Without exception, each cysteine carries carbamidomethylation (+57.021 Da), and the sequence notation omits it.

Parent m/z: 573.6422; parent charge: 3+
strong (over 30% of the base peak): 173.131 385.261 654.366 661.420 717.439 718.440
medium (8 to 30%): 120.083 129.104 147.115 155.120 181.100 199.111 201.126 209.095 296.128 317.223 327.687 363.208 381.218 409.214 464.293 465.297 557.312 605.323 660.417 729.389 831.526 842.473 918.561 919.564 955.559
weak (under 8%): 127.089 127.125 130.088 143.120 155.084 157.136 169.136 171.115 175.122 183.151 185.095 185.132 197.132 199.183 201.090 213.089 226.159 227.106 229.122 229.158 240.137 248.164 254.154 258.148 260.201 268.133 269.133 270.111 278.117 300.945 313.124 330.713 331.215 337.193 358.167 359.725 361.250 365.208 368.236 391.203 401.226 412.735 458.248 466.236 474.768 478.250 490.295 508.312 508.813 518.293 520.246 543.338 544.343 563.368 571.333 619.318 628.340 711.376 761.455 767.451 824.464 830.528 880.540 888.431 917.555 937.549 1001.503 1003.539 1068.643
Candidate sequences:
1) FDKEVPDGLIDELTK (0.90)
PTMs: none
Calculated monoisotopic mass: 1717.8774 Da
Matched intensity: 11%
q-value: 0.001
Observed mass: 1717.905 Da
Stretches of unproven order: F1-K3, D7-L9
Fragment matches: immonium F at 120.083, y1-H2O+ at 129.104, y1-NH3+ at 130.088, y1+ at 147.115, y2+ at 248.164, y3+ at 361.250, a3+ at 363.208, b3+ at 391.203, y4+ at 490.295, b4+ at 520.246, y5+ at 605.323, b5+ at 619.318, b9+ at 1001.503, y9+ at 1003.539
Probably mixed in: EPSLGPVFGLK/2 at m/z 572.33, with b2+ at 227.106, y2+ at 260.201, y3+ at 317.223, y4+ at 464.293, y6+ at 660.417, y7+ at 717.439, y8+ at 830.528, y9+ at 917.555

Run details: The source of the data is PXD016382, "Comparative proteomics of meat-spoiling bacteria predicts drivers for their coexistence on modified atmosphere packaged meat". Protein digestion was performed with trypsin. Spectra were acquired by HCD fragmentation; the instrument was Q Exactive HF-X.